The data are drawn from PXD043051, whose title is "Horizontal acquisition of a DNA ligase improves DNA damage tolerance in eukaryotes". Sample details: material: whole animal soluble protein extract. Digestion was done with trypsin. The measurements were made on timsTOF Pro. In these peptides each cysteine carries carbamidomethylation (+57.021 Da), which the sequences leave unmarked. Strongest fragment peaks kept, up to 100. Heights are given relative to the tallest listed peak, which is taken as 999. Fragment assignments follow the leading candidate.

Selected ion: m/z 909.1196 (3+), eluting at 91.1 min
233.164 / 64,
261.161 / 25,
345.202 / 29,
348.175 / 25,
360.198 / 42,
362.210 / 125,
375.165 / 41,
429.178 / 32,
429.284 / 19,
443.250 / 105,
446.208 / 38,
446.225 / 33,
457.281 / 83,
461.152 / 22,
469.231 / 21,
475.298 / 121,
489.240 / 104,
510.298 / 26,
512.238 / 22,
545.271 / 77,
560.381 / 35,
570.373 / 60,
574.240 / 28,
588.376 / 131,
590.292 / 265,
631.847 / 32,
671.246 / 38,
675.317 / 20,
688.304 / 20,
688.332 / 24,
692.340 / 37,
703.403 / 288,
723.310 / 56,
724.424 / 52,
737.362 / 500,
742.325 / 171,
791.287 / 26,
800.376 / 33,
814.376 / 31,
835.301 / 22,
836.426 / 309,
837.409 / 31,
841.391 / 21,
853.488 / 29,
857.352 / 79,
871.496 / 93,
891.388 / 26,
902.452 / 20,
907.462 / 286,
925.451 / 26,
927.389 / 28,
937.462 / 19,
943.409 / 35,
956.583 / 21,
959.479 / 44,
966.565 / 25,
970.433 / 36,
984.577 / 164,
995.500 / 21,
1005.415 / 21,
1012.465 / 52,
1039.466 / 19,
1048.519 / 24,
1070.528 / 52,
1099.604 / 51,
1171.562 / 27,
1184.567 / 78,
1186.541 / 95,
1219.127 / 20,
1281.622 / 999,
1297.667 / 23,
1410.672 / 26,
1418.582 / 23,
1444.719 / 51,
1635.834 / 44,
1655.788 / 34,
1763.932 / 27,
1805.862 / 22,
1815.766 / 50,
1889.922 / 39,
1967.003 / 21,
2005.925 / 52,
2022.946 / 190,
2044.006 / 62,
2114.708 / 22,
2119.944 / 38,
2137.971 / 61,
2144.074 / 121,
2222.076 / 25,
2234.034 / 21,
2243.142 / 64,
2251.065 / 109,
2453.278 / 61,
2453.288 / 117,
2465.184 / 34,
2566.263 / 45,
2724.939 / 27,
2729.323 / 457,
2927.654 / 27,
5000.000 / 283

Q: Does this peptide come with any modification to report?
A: Nope.

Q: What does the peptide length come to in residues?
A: Length: 24 residues.

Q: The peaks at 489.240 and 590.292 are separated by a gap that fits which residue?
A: Subtraction gives 101.052, which matches the residue mass of threonine (T) (101.048).

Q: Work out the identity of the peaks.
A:
mz,ion
233.16,a2
261.16,b2
360.20,y3
362.21,b3
375.17,PNY internal
443.25,TILD internal
457.28,b4-H2O
461.15,DSEE internal
475.30,b4
489.24,y4
545.27,PNYAV internal
560.38,a5
570.37,b5-H2O
588.38,b5
590.29,y5
692.34,PNYAVF internal
703.40,b6
737.36,y6
836.43,y7
853.49,b8-H2O
871.50,b8
907.46,y8
956.58,a9
966.57,b9-H2O
984.58,b9
1070.53,y9
1099.60,b10
1184.57,y10
1281.62,y11
1297.67,b12-H2O
1410.67,y12
1444.72,b13
1889.92,b17
2005.93,y18-NH3
2022.95,y18
2119.94,y19-H2O
2137.97,y19
2234.03,y20-NH3
2251.07,y20
2465.18,y22

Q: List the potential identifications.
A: FITILDPAIDSEEPNYAVFTEGQR
Posterior probability: 99%
Other candidates: none

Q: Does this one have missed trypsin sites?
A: None were missed.

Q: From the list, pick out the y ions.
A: y3, y4, y5, y6, y7, y8, y9, y10, y11, y12, y18, y19, y20 and y22.

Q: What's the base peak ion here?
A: It is y11 at m/z 1281.622: the last 11 residues (PNYAVFTEGQR), charge 1+.

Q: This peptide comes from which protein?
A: Maltase (D4NWE4), residues 1341 to 1364 (not unique: other genes encoding it, 1).